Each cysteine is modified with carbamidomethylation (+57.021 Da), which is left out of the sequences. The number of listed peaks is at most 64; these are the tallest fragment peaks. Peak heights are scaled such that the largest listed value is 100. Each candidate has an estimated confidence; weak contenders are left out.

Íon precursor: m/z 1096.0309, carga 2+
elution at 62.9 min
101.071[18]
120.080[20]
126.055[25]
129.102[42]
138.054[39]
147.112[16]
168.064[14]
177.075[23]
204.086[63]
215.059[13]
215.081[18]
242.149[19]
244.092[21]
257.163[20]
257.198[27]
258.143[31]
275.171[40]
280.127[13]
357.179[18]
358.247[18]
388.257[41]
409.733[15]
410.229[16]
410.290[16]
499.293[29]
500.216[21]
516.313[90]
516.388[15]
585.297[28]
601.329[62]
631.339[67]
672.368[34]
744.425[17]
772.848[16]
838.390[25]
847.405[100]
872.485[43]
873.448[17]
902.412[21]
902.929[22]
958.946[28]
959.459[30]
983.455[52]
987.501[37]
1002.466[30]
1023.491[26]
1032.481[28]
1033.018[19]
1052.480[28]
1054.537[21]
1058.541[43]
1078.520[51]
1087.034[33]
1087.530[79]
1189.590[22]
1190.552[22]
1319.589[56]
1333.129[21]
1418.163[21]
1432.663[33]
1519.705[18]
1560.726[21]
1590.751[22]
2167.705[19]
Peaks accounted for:
101.071: Q immonium
129.102: y1-H2O
147.112: y1
242.149: int(QI)
244.092: int(QD)
257.163: y2-H2O
257.198: b2
258.143: y2-NH3
275.171: y2
357.179: int(DQI)
358.247: b3
388.257: y3
499.293: y4-NH3
516.313: y4
601.329: b5
631.339: y5
672.368: b6
744.425: y6
838.390: b15²⁺
872.485: y7
873.448: b8
902.412: b16²⁺
958.946: b17²⁺
987.501: y8
1002.466: b9
1023.491: y18-NH3²⁺
1058.541: y9
1087.034: parent-H2O²⁺
1087.530: parent-NH3²⁺
1189.590: y10
1319.589: b12
1432.663: y12
1519.705: y13
1560.726: b14
1590.751: y14
Peptide: KKTQDASNEMADQIDQLQK
Reliability: 99%
Alternative assignments: -
Modifications: none
Chemical formula: C89H151N27O35S
Calculated mass: 2190.0587 Da
Precursor mass error: -5.2 ppm
Share of listed intensity explained: 60%
Bonds covered: 16 of 18
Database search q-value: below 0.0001
Precursor neutral mass: 2190.047 Da
Residues whose order the peaks leave open: Q4-D5

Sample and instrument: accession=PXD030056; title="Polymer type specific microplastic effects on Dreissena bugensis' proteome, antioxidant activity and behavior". The sample under study is from Dreissena rostriformis bugensis. The sample: material: digestive gland. The enzyme used for digestion was trypsin. Acquisition was done on Q Exactive HF-X.